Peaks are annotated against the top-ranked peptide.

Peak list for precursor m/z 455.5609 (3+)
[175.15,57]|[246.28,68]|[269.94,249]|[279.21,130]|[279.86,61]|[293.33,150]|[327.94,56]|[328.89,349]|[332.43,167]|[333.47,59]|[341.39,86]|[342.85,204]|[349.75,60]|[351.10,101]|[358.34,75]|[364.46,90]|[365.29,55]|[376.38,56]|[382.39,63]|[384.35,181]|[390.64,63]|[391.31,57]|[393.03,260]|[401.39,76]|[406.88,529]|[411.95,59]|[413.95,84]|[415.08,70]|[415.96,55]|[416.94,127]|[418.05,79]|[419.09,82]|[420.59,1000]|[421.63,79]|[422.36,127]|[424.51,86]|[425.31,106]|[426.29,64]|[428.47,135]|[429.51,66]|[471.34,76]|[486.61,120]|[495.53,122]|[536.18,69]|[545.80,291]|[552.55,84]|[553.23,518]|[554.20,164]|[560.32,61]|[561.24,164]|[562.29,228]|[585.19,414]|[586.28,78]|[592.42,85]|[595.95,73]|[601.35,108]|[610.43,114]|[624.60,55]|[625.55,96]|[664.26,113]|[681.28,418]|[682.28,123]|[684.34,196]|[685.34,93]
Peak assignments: 175.15 -> y1 | 553.23 -> y4 | 681.28 -> y5 | 341.39 -> y5++ | 390.64 -> y6++ | 585.19 -> b5 | 293.33 -> b5++ | 684.34 -> b6 | 342.85 -> b6++ | 406.88 -> b7++ | 486.61 -> b8++ | 560.32 -> b9++ | 664.26 -> y5-NH3 | 554.20 -> y4 M+1 | 586.28 -> b5 M+1 | 682.28 -> y5 M+1 | 685.34 -> b6 M+1
Interpretation: RHAGYVQC[Carbamidomethyl]FAR
Posterior probability: 99%
Runners-up: none
Modified residues: carbamidomethylation on C8
Chemical formula: C59H89N21O15S
Bonds covered: 6 of 10
From protein: Interference hedgehog (ihog, Q9VM64)
Species: Drosophila melanogaster
Order not shown by the fragments: R1-Y5

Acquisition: This sample is of Drosophila melanogaster origin. Larvae expressing UAS-Ihog-RFP or UAS-RFP (act-Gal4, Gal80ts, 18 h); RFP-Trap agarose immunoprecipitation; single SDS-PAGE gel slice, in-gel trypsin digestion; nanoLC C18 150 min gradient; LTQ-Orbitrap Velos DDA top20 CID. Sample details: material: whole larvae; genotype: act-Gal4, Gal80ts > UAS-Ihog-RFP; treatment: RFP-Trap pull-down of Ihog-RFP; time: 18 h transgene expression; extract: RFP-Trap immunoprecipitate. Digestion of the proteins employed trypsin. Acquisition details: instrument LTQ Orbitrap Velos, fragmentation CID. Fragment masses are of low resolution, good to about 0.5 m/z.